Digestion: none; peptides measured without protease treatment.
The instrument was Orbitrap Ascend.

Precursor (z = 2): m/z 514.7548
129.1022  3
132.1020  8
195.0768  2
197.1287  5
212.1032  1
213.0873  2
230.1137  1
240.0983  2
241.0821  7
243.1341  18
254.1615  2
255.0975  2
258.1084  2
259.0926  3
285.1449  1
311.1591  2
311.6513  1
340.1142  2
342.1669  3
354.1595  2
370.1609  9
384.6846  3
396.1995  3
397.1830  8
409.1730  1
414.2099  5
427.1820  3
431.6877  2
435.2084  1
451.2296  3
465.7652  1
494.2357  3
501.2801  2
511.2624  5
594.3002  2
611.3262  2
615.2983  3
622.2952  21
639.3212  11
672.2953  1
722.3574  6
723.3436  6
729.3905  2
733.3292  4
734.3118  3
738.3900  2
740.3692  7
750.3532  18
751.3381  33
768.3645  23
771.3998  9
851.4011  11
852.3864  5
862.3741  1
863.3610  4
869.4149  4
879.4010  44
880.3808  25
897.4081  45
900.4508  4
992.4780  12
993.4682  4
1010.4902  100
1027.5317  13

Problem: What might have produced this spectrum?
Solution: QERPQEEL (0.99)

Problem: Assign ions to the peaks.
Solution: y1 (132.1020); a2 (230.1137); b2-H2O (240.0983); b2-NH3 (241.0821); y2-H2O (243.1341); internal-RP (254.1615); b2 (258.1084); internal-EE (259.0926); b5-H2O 2+ (311.1591); b5-NH3 2+ (311.6513); b6 2+ (384.6846); b3-H2O (396.1995); b3-NH3 (397.1830); b3 (414.2099); b4-NH3 (494.2357); b4 (511.2624); a5 (611.3262); y5 (615.2983); b5-NH3 (622.2952); b5 (639.3212); a6 (740.3692); b6-H2O (750.3532); b6-NH3 (751.3381); b6 (768.3645); y6 (771.3998); a7 (869.4149); b7-H2O (879.4010); b7-NH3 (880.3808); b7 (897.4081); y7 (900.4508)

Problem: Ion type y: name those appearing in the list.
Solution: y1, y5, y6 and y7.

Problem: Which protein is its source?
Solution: Low-density lipoprotein receptor-related protein 11 (LRP11, Q86VZ4), residues 68 to 75.

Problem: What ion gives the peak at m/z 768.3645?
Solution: It is b6 at m/z 768.3645: the first 6 residues (QERPQE), charge 1+.